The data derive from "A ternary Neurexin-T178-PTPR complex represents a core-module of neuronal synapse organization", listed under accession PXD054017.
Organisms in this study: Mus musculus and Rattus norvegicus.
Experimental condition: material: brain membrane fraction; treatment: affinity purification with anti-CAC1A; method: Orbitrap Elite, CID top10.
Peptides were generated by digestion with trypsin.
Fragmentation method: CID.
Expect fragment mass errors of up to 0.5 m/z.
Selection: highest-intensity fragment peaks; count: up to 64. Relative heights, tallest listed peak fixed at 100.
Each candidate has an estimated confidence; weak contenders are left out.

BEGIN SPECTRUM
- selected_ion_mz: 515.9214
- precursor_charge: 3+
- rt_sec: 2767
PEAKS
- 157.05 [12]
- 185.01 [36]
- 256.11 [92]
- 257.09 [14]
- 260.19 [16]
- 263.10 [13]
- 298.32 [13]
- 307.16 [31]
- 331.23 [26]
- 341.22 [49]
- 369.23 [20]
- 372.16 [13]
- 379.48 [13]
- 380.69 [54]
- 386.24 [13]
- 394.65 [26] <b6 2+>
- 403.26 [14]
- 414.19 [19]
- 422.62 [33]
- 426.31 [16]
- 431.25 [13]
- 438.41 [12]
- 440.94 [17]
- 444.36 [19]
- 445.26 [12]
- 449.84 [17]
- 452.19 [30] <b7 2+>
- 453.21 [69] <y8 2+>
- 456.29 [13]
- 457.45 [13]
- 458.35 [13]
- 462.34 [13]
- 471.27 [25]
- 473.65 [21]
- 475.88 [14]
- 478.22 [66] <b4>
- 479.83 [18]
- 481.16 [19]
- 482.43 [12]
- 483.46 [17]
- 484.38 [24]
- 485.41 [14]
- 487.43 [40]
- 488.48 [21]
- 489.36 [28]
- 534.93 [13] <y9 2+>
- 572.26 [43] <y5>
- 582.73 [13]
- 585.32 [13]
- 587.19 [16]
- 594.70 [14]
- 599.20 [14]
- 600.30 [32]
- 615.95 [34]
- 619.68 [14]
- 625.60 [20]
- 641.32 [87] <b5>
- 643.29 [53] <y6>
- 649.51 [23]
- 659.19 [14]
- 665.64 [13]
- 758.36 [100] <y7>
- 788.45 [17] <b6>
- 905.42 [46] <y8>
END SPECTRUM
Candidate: LHQVYFDAPS[Dehydrated]C[Carbamidomethyl]VK
Conf.: 0.85
Calculated mass: 1544.7446 Da | Precursor mass error: -1.4 ppm | Intensity explained: 33% | Bonds covered: 5 of 12 | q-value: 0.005 | Neutral mass: 1544.742 Da | Residues the ladder does not order: L1-V4, P9-K13